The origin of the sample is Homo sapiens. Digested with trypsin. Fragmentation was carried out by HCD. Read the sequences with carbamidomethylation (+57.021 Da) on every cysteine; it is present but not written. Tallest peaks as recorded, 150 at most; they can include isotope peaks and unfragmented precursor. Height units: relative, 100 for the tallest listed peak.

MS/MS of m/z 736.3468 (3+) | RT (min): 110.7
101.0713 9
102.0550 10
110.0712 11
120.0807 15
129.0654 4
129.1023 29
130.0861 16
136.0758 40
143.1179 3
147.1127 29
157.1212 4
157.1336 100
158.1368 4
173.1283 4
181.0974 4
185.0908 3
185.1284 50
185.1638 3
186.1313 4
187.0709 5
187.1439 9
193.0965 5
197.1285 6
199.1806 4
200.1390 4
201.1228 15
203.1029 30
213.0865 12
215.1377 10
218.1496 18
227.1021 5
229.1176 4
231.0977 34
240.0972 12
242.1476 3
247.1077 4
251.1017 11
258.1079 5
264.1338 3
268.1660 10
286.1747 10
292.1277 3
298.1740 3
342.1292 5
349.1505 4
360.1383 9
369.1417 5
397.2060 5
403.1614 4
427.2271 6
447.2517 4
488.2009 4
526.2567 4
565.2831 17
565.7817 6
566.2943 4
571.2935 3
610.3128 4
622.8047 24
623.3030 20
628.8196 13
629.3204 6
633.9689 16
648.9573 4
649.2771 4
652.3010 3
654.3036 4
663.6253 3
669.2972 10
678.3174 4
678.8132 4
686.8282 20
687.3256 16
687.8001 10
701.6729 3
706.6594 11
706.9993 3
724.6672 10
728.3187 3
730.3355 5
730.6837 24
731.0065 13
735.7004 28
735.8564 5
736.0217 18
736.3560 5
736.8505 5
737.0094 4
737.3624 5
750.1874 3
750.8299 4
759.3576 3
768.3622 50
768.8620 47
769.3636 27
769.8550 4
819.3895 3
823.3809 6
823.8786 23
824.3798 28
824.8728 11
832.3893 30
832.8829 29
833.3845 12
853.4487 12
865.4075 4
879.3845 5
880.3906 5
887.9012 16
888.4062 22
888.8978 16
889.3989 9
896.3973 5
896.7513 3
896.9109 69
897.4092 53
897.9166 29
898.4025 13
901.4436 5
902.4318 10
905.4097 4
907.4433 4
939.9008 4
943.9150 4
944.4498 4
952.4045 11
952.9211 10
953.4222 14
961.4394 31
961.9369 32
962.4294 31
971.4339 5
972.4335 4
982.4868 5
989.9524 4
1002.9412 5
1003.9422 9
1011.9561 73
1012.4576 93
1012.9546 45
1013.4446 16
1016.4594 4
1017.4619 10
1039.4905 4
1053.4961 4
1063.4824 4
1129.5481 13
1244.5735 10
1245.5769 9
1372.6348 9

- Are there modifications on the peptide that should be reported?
  Nope.

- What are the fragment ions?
  147.11 -> y1 +K, 218.15 -> y2 +A, 447.25 -> y4 +TQ, 610.31 -> y5 +Y, 853.45 -> y7 +SR, 427.23 -> y7(2+), 982.49 -> y8 +E, 1129.55 -> y9 +F, 565.28 -> y9(2+), 1244.57 -> y10 +D, 622.80 -> y10(2+), 1372.63 -> y11 +Q, 686.83 -> y11(2+), 768.36 -> y12(2+) +Y, 832.39 -> y13(2+) +Q, 896.91 -> y14(2+) +E, 961.44 -> y15(2+) +E, 1011.96 -> y16(2+) +T, 185.13 -> b2 +AL, 286.17 -> b3 +T, 129.10 -> y1-H2O, 130.09 -> y1-NH3, 200.14 -> y2-H2O, 201.12 -> y2-NH3, 678.32 -> y11-NH3(2+), 759.36 -> y12-H2O(2+), 823.38 -> y13-H2O(2+), 823.88 -> y13-NH3(2+), 887.90 -> y14-H2O(2+), 888.41 -> y14-NH3(2+), 952.92 -> y15-NH3(2+), 1002.94 -> y16-H2O(2+), 268.17 -> b3-H2O, 397.21 -> b4-H2O, 526.26 -> b5-H2O, 654.30 -> b6-H2O, 157.13 -> a2, 730.34 -> precursor-H2O(3+), 730.68 -> precursor-NH3(3+), 187.14 -> int LT-CO, 197.13 -> int LT-H2O, 203.10 -> int TE-CO, 213.09 -> int TE-H2O, 215.14 -> int LT, 231.10 -> int TE, 240.10 -> int EQ-H2O, 258.11 -> int EQ, 264.13 -> int QY-CO, 292.13 -> int QY, 342.13 -> int TEE-H2O, 360.14 -> int TEE, 488.20 -> int TEEQ, 101.07 -> imm(Q), 102.06 -> imm(E), 120.08 -> imm(F), 136.08 -> imm(Y), 158.14 -> a2 M+1, 186.13 -> b2 M+1, 565.78 -> y9(2+) M+1, 623.30 -> y10(2+) M+1, 678.81 -> y11-NH3(2+) M+1, 687.33 -> y11(2+) M+1, 768.86 -> y12(2+) M+1, 769.36 -> y12(2+) M+2, 824.38 -> y13-NH3(2+) M+1, 897.41 -> y14(2+) M+1, 897.92 -> y14(2+) M+2, 953.42 -> y15-NH3(2+) M+1, 961.94 -> y15(2+) M+1, 1012.46 -> y16(2+) M+1, 1012.95 -> y16(2+) M+2, 1245.58 -> y10 M+1

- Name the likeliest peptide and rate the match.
    ALTEEQYQDFESRYTQAK, firm

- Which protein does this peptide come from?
  Probable phospholipid-transporting ATPase IIB (ATP9B, O43861), residues 694 to 711.

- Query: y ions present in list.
  y1, y2, y4, y5, y7, y8, y9, y10, y11, y12, y13, y14, y15 and y16.

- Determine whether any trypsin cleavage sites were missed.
  Missed after R13; count 1.

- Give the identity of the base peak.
  m/z 157.1336 = a2; the first 2 residues (AL), charge 1+, minus CO.